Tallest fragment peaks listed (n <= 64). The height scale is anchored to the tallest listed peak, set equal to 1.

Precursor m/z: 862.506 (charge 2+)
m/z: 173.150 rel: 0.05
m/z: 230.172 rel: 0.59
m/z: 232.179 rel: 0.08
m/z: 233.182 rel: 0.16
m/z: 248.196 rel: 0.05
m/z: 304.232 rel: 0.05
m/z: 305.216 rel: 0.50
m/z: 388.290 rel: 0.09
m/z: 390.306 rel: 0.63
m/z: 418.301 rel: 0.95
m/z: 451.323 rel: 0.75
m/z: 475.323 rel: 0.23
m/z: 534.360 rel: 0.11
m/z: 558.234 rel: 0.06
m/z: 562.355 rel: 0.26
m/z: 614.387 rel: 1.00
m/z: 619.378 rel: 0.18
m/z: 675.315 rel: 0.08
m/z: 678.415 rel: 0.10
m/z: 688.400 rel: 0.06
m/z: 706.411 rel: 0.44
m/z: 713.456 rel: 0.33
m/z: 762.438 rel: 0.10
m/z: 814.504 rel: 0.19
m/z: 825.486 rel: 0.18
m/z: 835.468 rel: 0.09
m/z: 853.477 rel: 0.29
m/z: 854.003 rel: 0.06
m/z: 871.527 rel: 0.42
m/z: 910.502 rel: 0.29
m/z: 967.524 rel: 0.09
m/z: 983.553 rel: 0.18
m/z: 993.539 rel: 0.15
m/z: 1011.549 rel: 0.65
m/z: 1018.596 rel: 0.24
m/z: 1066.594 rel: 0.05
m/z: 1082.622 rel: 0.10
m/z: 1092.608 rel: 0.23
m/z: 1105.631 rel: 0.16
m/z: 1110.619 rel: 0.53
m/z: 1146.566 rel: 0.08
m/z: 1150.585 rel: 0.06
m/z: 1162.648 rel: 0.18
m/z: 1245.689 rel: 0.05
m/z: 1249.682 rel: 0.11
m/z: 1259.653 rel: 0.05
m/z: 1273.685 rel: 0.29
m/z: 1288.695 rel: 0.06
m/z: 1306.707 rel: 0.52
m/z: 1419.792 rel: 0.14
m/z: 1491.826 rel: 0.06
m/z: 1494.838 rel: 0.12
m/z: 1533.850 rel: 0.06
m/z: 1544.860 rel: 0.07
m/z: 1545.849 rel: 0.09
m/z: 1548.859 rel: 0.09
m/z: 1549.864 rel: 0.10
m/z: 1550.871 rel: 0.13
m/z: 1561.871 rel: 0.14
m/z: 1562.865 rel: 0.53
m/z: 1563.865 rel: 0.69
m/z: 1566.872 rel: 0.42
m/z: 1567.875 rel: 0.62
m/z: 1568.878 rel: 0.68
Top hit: [TMTpro]-IGSGSFGTVYK[TMTpro], 0.99
PTMs: a TMTpro tag on the N-terminus and a TMTpro tag on K11; Explained intensity: 65%; Backbone bonds with an ion: 10 of 10; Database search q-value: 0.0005; Observed mass: 1722.997 Da; Order taken from the database: none
Annotation: 451.323 = y1 +K[TMTpro] | 614.387 = y2 +Y | 713.456 = y3 +V | 814.504 = y4 +T | 871.527 = y5 +G | 1018.596 = y6 +F | 1105.631 = y7 +S | 1162.648 = y8 +G | 1249.682 = y9 +S | 1306.707 = y10 +G | 418.301 = b1 +[TMTpro]-I | 475.323 = b2 +G | 562.355 = b3 +S | 619.378 = b4 +G | 706.411 = b5 +S | 853.477 = b6 +F | 910.502 = b7 +G | 1011.549 = b8 +T | 1110.619 = b9 +V | 1273.685 = b10 +Y | 1288.695 = y10-H2O | 688.400 = b5-H2O | 835.468 = b6-H2O | 993.539 = b8-H2O | 1092.608 = b9-H2O | 390.306 = a1 | 534.360 = a3 | 678.415 = a5 | 825.486 = a6 | 983.553 = a8 | 1082.622 = a9 | 1245.689 = a10 | 305.216 = cleaved tag

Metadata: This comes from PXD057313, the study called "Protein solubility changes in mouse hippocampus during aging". Species: Mus musculus. Sample details: run type: fraction series; material: hippocampus; fraction: 20. Cleaved with trypsin. Fragment spectra were generated by HCD and measured on Orbitrap Exploris 480.